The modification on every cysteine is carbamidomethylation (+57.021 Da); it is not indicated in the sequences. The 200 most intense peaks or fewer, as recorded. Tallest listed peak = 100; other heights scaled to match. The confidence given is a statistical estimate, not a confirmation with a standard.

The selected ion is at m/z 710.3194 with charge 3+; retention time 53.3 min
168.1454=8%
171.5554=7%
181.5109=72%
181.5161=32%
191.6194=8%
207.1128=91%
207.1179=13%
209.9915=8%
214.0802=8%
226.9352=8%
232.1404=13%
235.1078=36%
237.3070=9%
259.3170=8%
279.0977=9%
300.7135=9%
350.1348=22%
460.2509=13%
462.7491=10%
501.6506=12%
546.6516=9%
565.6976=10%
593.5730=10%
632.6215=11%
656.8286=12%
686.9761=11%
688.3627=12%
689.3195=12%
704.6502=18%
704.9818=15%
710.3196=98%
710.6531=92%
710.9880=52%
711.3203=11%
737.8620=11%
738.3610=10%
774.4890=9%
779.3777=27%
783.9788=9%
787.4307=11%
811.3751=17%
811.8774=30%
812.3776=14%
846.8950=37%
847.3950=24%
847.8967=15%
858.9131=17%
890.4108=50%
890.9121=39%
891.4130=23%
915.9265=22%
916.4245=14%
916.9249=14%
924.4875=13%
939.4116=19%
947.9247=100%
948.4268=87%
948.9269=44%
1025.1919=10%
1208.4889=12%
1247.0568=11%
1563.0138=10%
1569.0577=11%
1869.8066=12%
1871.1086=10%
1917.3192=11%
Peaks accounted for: y2 (232.14); y4 (460.25); y6 (688.36); y7 (787.43); y8 (924.49); y8 2+ (462.75); y12 2+ (737.86); y13 2+ (811.38); y14 2+ (846.90); y15 2+ (890.41); y16 2+ (947.92); b2 (235.11); b3 (350.13); y13-CH4SO 2+ (779.38); y16-CH4SO 2+ (915.93); y16-NH3 2+ (939.41); a2 (207.11); precursor-NH3 3+ (704.65); precursor 3+ (710.32); int YD (279.10); precursor-NH3 3+ iso1 (704.98); precursor 3+ iso1 (710.65); precursor 3+ iso2 (710.99); precursor 3+ iso3 (711.32); y12 2+ iso1 (738.36); y13 2+ iso1 (811.88); y13 2+ iso2 (812.38); y14 2+ iso1 (847.40); y14 2+ iso2 (847.90); y15 2+ iso1 (890.91); y15 2+ iso2 (891.41); y16-CH4SO 2+ iso1 (916.42); y16-CH4SO 2+ iso2 (916.92); y16 2+ iso1 (948.43); y16 2+ iso2 (948.93)
Peptide call: AYDSAM(+15.99)YCLNHVIDVEGR (confidence 99%)
Mods: oxidation on M6 | Chemical formula: C90H137N25O31S2 | Calculated mass: 2127.9354 Da | Precursor mass error: +0.5 ppm | Share of listed intensity explained: 74% | Species: Chlamydomonas reinhardtii | Residues the ladder does not order: A1-Y2, Y7-N10, I13-D14, V15-E16, G17-R18

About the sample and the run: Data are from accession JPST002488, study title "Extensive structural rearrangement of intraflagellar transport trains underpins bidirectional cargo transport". The sample under study is from Chlamydomonas reinhardtii. Experimental condition: strain: CC-4422 (dhc1b-3, mt+); genotype: dhc1b-3 temperature-sensitive dynein-2 heavy chain mutant; material: cilia; treatment: 34 °C for 10 hours, in situ DSSO cross-linking; medium: Tris-acetate-phosphate (TAP); extract: DSSO cross-linked peptides, size exclusion chromatography fraction; fraction: SEC B12. Proteolysis: trypsin. Instrument = Orbitrap Eclipse.